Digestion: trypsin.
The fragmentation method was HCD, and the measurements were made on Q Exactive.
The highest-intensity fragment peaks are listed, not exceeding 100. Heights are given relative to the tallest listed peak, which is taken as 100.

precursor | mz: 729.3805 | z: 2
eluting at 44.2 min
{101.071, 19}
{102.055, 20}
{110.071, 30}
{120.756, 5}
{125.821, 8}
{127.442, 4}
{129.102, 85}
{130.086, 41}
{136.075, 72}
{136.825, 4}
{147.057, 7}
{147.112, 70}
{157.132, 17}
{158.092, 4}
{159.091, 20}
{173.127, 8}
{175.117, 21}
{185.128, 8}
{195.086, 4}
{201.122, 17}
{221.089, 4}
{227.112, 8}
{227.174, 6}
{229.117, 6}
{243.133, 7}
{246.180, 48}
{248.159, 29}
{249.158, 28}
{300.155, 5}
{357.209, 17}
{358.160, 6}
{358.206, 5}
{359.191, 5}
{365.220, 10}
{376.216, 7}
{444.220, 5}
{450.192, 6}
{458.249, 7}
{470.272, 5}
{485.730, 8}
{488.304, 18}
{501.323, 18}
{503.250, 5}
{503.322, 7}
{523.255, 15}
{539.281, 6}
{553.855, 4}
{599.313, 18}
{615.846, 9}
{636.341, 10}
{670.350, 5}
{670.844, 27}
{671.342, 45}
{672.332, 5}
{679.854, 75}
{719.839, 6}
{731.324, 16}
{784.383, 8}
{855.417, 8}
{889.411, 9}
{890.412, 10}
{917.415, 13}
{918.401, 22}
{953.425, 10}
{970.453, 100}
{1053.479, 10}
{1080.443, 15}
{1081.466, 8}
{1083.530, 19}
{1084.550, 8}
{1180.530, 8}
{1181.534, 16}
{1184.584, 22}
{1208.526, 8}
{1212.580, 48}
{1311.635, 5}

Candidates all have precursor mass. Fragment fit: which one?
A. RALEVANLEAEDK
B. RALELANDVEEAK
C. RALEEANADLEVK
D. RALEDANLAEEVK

Answer C: RALEEANADLEVK. Looking at matched b and y ions, we get 4 for A, 3 for B, 13 for C and 6 for D.

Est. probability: 99%
Peak identities:
m/z 102.055: imm E
m/z 129.102: y1-H2O
m/z 130.086: y1-NH3
m/z 147.112: y1
m/z 246.180: y2
m/z 300.155: ADL internal
m/z 357.209: y3-H2O
m/z 358.160: DLE internal
m/z 470.272: b4
m/z 485.730: b9^2
m/z 488.304: y4
m/z 599.313: b5
m/z 670.350: b6
m/z 784.383: b7
m/z 855.417: b8
m/z 953.425: b9-NH3
m/z 970.453: b9
m/z 1083.530: b10
m/z 1184.584: a11
m/z 1212.580: b11
m/z 1311.635: b12